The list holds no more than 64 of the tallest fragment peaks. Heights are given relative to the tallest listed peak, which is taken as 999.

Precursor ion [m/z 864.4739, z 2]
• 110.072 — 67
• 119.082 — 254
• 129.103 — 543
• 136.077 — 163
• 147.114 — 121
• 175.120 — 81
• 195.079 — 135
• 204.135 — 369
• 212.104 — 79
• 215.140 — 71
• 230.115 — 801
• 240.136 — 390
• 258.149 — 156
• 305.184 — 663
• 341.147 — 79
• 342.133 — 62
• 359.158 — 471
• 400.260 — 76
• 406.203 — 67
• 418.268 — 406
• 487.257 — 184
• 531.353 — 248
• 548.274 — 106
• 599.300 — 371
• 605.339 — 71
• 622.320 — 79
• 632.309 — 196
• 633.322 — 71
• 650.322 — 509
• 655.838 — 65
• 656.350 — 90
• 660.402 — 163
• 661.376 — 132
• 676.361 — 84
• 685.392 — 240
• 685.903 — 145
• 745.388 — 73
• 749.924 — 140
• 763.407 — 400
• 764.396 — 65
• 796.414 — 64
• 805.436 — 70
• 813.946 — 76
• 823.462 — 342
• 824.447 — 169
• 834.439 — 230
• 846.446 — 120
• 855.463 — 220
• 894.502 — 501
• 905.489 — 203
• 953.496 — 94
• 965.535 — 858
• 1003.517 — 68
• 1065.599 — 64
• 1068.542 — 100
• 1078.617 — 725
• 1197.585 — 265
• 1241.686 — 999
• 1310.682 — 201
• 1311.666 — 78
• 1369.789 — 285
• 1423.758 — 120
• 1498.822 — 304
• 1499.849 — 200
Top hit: TQEKYLAAYELLTGK
Conf.: 99%
Elemental formula: C79H126N18O25 | Backbone bonds with an ion: 14 of 14 | Observed mass: 1726.933 Da | Order not shown by the fragments: none
Annotation: [(129.103, "y1-H2O"), (136.077, "immonium Y"), (147.114, "y1"), (204.135, "y2"), (212.104, "b2-H2O"), (215.140, "LT internal"), (230.115, "b2"), (240.136, "EK-H2O internal"), (258.149, "EK internal"), (305.184, "y3"), (341.147, "b3-H2O"), (342.133, "b3-NH3"), (359.158, "b3"), (400.260, "y4-H2O"), (406.203, "YEL internal"), (418.268, "y4"), (487.257, "b4"), (531.353, "y5"), (599.300, "b10++"), (622.320, "a5"), (632.309, "b5-H2O"), (650.322, "b5"), (655.838, "b11++"), (660.402, "y6"), (685.392, "y12++"), (745.388, "b6-H2O"), (749.924, "y13++"), (763.407, "b6"), (805.436, "y7-H2O"), (813.946, "y14++"), (823.462, "y7"), (834.439, "b7"), (855.463, "precursor-H2O++"), (894.502, "y8"), (905.489, "b8"), (965.535, "y9"), (1068.542, "b9"), (1078.617, "y10"), (1197.585, "b10"), (1241.686, "y11"), (1310.682, "b11"), (1369.789, "y12"), (1423.758, "b12"), (1498.822, "y13")]

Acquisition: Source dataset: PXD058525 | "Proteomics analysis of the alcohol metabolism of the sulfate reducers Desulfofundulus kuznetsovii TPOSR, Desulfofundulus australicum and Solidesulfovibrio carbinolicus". Peptides were generated by digestion with trypsin. The instrument was Orbitrap Exploris 480, and the fragmentation method was HCD.